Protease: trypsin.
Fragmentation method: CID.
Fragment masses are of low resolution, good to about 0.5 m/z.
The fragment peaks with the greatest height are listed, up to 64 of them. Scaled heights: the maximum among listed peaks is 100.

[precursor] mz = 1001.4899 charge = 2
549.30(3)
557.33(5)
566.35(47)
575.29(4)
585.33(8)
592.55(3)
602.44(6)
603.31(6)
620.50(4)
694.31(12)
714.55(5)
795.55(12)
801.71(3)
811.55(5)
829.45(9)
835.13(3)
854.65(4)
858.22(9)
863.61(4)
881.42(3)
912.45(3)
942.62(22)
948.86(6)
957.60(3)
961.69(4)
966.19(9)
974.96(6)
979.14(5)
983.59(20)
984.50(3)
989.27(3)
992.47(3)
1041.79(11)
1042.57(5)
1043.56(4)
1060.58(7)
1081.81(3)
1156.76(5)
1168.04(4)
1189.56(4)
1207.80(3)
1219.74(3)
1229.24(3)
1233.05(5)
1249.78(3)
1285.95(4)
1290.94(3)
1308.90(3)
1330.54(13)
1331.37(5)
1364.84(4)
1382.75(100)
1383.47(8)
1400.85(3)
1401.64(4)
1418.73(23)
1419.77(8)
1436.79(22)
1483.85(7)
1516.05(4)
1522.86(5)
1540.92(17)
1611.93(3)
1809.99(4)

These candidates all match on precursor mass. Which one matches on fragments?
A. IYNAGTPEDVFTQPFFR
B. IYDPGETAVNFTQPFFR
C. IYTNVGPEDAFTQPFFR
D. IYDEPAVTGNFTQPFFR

IYNAGTPEDVFTQPFFR, labeled A.

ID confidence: 99%
Ion assignments: 566.35 (y(4)) | 592.55 (a(6)) | 602.44 (b(6)-H2O) | 603.31 (b(6)-NH3) | 620.50 (b(6)) | 694.31 (y(5)) | 795.55 (y(6)) | 829.45 (b(8)-NH3) | 863.61 (y(15)++) | 942.62 (y(7)) | 961.69 (b(9)) | 1041.79 (y(8)) | 1060.58 (b(10)) | 1156.76 (y(9)) | 1207.80 (b(11)) | 1364.84 (y(11)-H2O) | 1382.75 (y(11)) | 1418.73 (b(13)-H2O) | 1436.79 (b(13)) | 1483.85 (y(12)) | 1522.86 (y(13)-H2O) | 1540.92 (y(13)) | 1611.93 (y(14)) | 1809.99 (b(16)-H2O)